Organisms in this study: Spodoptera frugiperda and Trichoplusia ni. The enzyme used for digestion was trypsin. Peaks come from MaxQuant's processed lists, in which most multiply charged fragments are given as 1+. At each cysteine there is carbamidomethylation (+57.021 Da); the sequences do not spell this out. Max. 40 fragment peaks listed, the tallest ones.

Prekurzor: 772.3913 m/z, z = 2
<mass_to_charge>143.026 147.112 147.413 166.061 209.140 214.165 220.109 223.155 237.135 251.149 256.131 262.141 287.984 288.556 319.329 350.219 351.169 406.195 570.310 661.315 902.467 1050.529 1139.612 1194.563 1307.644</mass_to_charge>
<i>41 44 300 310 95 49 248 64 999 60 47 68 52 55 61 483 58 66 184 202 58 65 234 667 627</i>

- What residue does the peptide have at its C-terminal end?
  The residue is lysine (K).

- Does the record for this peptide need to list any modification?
  The answer is no.

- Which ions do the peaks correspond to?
  147.112 is y1 | 209.140 is a2 | 223.155 is internal HI-CO | 237.135 is b2 | 251.149 is internal HI | 262.141 is y2 | 350.219 is b3 | 406.195 is internal IYE | 661.315 is y6 | 902.467 is y8 | 1194.563 is y10 | 1307.644 is y11

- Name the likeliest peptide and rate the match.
  * VHIYEIQNGDIDK [almost certain, 99%]